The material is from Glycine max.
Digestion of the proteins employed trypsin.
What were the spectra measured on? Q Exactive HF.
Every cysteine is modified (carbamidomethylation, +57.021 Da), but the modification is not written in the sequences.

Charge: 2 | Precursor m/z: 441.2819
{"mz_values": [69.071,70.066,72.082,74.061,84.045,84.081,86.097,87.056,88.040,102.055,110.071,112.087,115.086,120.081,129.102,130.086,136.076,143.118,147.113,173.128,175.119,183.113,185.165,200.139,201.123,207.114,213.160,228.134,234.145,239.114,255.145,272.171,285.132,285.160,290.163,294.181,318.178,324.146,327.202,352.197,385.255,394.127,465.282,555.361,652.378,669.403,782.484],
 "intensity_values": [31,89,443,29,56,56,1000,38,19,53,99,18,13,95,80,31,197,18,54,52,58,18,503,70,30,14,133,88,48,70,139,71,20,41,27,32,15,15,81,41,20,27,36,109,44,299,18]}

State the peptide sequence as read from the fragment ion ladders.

For precursor m/z 441.2819 and charge 2+: neutral mass 880.549 Da.

We read the y series from the C-terminus, starting from water plus a proton (19.018):
y1 175.119: +156.101 = R
y2 272.171: +97.052 = P
y3 385.255: +113.084 = L/I
y5 555.361: +170.106 = possibly A + V, or G + L/I (order not shown)
y6 669.403: +114.042 = N
y7 782.484: +113.081 = L/I
The whole peptide (MH+) lies 99.07 above the last y ion, matching V

The b ions, taken from the N-terminus, build up from a proton (1.007):
b2 213.160: +212.153 = possibly L/I + V (order not shown)
b3 327.202: +114.042 = N

Combined: VLN[170.106 Da]LPR. These steps give only the mass of each gap. L stands for leucine or isoleucine, which have the same mass.

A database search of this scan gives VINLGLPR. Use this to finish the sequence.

LG weighs 170.106, for the gap of 170.106.
Whole peptide: calculated 880.549 Da, measured 880.549.

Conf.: near certain, 99%
Fragment annotation:
175.119 → y1
272.171 → y2
385.255 → y3
555.361 → y5
669.403 → y6
782.484 → y7
213.160 → b2
327.202 → b3
255.145 → y2-17
652.378 → y6-17
185.165 → a2
200.139 → internal-IN-28
228.134 → internal-IN
70.066 → imm P
72.082 → imm V
86.097 → imm L/I
87.056 → imm N
112.087 → imm R-17